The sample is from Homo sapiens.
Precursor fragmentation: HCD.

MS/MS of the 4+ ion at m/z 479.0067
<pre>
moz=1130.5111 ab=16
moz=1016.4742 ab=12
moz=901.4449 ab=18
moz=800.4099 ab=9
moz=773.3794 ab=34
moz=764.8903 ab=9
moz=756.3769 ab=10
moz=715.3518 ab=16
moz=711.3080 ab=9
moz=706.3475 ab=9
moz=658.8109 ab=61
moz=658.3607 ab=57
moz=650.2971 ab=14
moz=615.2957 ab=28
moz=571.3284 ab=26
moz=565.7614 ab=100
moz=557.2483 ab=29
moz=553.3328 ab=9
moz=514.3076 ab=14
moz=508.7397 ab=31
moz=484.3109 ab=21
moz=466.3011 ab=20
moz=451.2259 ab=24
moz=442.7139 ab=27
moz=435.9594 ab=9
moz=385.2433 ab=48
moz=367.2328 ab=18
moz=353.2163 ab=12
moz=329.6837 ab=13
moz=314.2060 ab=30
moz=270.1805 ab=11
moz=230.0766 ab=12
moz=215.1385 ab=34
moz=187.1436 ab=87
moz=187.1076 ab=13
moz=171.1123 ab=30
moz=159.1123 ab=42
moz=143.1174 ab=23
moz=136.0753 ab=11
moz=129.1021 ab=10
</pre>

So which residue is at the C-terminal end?
Lysine (K).

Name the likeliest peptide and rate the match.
{"TIVAVLSVNDQDSGPNRK": "99%"}

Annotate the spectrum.
y1-18 = 129.10 | internal VA-28 = 143.12 | internal SV-28 = 159.11 | internal VA = 171.11 | internal SV = 187.11 | a2 = 187.14 | b2 = 215.14 | internal ND = 230.08 | internal VAV = 270.18 | b3 = 314.21 | y6^2 = 329.68 | b4-18 = 367.23 | b4 = 385.24 | y8-17^2 = 442.71 | y8^2 = 451.23 | b5-18 = 466.30 | b5 = 484.31 | y9^2 = 508.74 | y4 = 514.31 | y10-17^2 = 557.25 | y10^2 = 565.76 | y5 = 571.33 | y11^2 = 615.30 | y12-17^2 = 650.30 | y6 = 658.36 | y12^2 = 658.81 | y13-18^2 = 706.35 | y13^2 = 715.35 | y14^2 = 764.89 | y15^2 = 800.41 | y8 = 901.44 | y9 = 1016.47 | y10 = 1130.51